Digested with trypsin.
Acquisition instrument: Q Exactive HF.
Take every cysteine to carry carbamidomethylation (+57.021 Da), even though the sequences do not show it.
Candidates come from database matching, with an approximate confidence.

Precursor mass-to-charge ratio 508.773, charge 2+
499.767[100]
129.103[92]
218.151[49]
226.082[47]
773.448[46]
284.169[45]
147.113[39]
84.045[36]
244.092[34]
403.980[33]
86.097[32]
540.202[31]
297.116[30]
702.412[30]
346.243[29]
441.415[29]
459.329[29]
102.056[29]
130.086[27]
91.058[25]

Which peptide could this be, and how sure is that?
ENANEIKAK - secure, 99%

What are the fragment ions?
imm(E-H2O)	84.045
imm(L/I)	86.097
a1	102.056
y1-H2O	129.103
y1-NH3	130.086
y1	147.113
y2	218.151
b2-H2O	226.082
b2	244.092
b3-H2O	297.116
y3	346.243
y4	459.329
prec-H2O 2+	499.767
b5-H2O	540.202
y6	702.412
y7	773.448

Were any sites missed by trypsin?
1 (after K7).

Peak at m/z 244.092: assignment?
m/z 244.092 is identified as b2, representing the first 2 residues (EN), charge 1+.

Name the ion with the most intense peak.
That's prec-H2O 2+ at m/z 499.767, in other words the whole peptide after loss of water.

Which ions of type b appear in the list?
b2.